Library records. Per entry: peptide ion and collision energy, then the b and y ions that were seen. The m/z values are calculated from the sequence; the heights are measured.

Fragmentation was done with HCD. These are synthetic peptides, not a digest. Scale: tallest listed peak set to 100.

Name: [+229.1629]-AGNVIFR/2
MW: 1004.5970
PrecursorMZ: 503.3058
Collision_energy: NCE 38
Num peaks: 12
175.1190 97 y1+
301.2073 12 b1+
322.1874 11 y2+
358.2288 6 b2+
435.2714 6 y3+
472.2717 67 b3+
534.3398 4 y4+
571.3401 100 b4+
648.3828 2 y5+
684.4242 40 b5+
705.4042 12 y6+
831.4926 10 b6+

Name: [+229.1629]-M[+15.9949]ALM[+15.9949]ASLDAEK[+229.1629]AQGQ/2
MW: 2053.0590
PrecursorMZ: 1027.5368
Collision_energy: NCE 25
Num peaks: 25
332.1565 4 y3+
377.2056 27 b1+
403.1936 4 y4+
448.2427 20 b2+
561.3268 32 b3+
708.3622 15 b4+
760.4515 29 y5+
779.3993 14 b5+
826.4436 29 b11++
861.9622 40 b12++
866.4313 8 b6+
889.4941 10 y6+
925.9915 64 b13++
954.5022 51 b14++
960.5312 100 y7+
979.5154 9 b7+
1075.5581 20 y8+
1094.5424 34 b8+
1165.5795 4 b9+
1188.6422 10 y9+
1275.6742 17 y10+
1346.7113 13 y11+
1493.7467 7 y12+
1606.8308 3 y13+
1677.8679 5 y14+

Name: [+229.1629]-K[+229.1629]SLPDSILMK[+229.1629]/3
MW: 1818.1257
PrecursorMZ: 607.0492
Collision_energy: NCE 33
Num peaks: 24
294.2177 3 b1++
310.7038 2 y3++
337.7337 10 b2++
376.2757 25 y1+
394.2757 62 b3++
442.8021 2 b4++
500.3156 100 b5++
507.3162 37 y2+
516.8017 6 y7++
543.8316 36 b6++
587.4281 1 b1+
600.3737 49 b7++
620.4003 35 y3+
656.9156 30 b8++
674.4601 2 b2+
722.4359 5 b9++
733.4844 5 y4+
787.5442 5 b3+
820.5164 22 y5+
935.5433 2 y6+
999.6239 1 b5+
1032.5961 13 y7+
1086.6559 1 b6+
1199.7400 1 b7+

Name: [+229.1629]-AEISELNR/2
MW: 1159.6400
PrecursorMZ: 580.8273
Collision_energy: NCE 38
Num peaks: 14
175.1190 100 y1+
289.1619 11 y2+
301.2073 36 b1+
402.2459 69 y3+
430.2499 75 b2+
531.2885 6 y4+
543.3340 44 b3+
618.3206 17 y5+
630.3660 38 b4+
731.4046 46 y6+
759.4086 86 b5+
860.4472 18 y7+
872.4927 22 b6+
986.5356 22 b7+

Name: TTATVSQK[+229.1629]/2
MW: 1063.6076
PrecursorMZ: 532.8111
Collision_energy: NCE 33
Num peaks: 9
203.1026 13 b2+
274.1397 4 b3+
375.1874 7 b4+
376.2757 32 y1+
504.3343 19 y2+
591.3663 100 y3+
690.4348 27 y4+
791.4824 19 y5+
862.5195 13 y6+

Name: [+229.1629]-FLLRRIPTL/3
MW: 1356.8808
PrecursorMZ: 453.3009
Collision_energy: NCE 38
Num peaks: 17
132.1019 42 y1+
233.1496 18 y2+
300.1974 9 y5++
330.2024 36 y3+
377.2386 100 b1+
378.2480 18 y6++
380.2576 18 b4++
434.7900 9 y7++
443.2864 6 y4+
458.3081 42 b5++
490.3227 88 b2+
491.3320 27 y8++
514.8502 9 b6++
563.3765 6 b7++
599.3875 12 y5+
603.4067 18 b3+
759.5079 3 b4+

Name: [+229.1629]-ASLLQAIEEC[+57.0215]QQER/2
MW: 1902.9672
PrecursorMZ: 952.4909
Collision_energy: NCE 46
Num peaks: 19
175.1190 46 y1+
301.2073 57 b1+
304.1616 7 y2+
388.2393 100 b2+
432.2201 6 y3+
501.3234 71 b3+
560.2787 5 y4+
614.4075 42 b4+
720.3093 15 y5+
742.4661 41 b5+
813.5032 24 b6+
849.3519 9 y6+
926.5872 4 b7+
978.3945 4 y7+
1055.6299 3 b8+
1091.4786 4 y8+
1162.5157 4 y9+
1290.5743 2 y10+
1403.6583 2 y11+

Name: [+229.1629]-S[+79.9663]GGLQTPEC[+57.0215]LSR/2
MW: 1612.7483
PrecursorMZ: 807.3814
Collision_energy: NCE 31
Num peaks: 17
175.1190 89 y1+
262.1510 20 y2+
375.2350 19 y3+
397.1686 43 b1+
454.1900 4 b2+
511.2115 15 b3+
535.2657 66 y4+
624.2955 22 b4+
664.3083 4 y5+
752.3541 25 b5+
761.3610 100 y6+
862.4088 32 y7+
990.4673 27 y8+
1079.4972 7 b8+
1103.5514 9 y9+
1160.5729 16 y10+
1217.5942 45 y11+

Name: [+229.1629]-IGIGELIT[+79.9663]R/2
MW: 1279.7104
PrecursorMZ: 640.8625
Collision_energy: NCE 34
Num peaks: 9
175.1190 54 y1+
343.2543 86 b1+
356.1330 5 y2+
400.2757 26 b2+
513.3598 36 b3+
570.3813 28 b4+
699.4238 100 b5+
812.5079 50 b6+
925.5920 30 b7+

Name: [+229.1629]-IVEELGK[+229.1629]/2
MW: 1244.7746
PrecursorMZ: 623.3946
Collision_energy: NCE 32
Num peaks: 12
343.2543 78 b1+
376.2757 19 y1+
433.2972 38 y2+
442.3227 36 b2+
546.3813 33 y3+
571.3653 32 b3+
675.4238 35 y4+
700.4079 39 b4+
804.4664 50 y5+
813.4919 29 b5+
870.5134 10 b6+
903.5349 100 y6+